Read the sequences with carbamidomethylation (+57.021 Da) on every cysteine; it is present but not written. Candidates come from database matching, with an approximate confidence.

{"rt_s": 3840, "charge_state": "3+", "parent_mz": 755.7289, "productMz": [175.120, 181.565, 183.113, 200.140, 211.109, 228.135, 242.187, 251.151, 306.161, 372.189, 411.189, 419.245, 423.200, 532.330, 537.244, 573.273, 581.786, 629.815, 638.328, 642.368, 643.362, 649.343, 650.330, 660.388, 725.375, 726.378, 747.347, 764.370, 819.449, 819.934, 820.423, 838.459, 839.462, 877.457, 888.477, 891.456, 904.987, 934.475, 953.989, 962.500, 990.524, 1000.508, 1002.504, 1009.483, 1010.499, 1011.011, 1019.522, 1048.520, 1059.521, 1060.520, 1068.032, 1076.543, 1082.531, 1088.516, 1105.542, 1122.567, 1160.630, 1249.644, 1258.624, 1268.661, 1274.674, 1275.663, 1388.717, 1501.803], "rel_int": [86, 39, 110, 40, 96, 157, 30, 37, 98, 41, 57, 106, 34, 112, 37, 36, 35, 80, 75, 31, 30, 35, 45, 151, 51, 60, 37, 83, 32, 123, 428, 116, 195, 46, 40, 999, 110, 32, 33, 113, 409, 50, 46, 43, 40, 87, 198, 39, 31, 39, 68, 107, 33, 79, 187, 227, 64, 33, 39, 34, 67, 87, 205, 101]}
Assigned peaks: 175.120 -> y1 +R | 306.161 -> y2 +M | 419.245 -> y3 +I | 532.330 -> y4 +L | 660.388 -> y5 +Q | 820.423 -> y6 +C | 891.456 -> y7 +A | 962.500 -> y16^2 | 1019.522 -> y17^2 +N | 1076.543 -> y18^2 +N | 228.135 -> b2 +LN | 990.524 -> b9 | 1275.663 -> b11 +NK[+43.0058] | 638.328 -> b11^2 | 643.362 -> y5-NH3 | 953.989 -> y16-NH3^2 | 1011.011 -> y17-NH3^2 | 1068.032 -> y18-NH3^2 | 211.109 -> b2-NH3 | 1258.624 -> b11-NH3 | 629.815 -> b11-NH3^2 | 200.140 -> a2 | 251.151 -> IH internal
Call: LNNNGIHINNK[+43.0058]VACQLIMR, probable
Modified residues: carbamylation on K11; Formula: C94H161N33O28S2; Mass error: +0.8 ppm; Share of listed intensity explained: 57%; Cleavages seen: 12 of 18; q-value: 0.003; Measured neutral mass: 2264.165 Da

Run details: The sample analysed here came from Saccharomyces cerevisiae. Cleaved with trypsin. Spectra were acquired by HCD fragmentation; the instrument was Orbitrap Eclipse.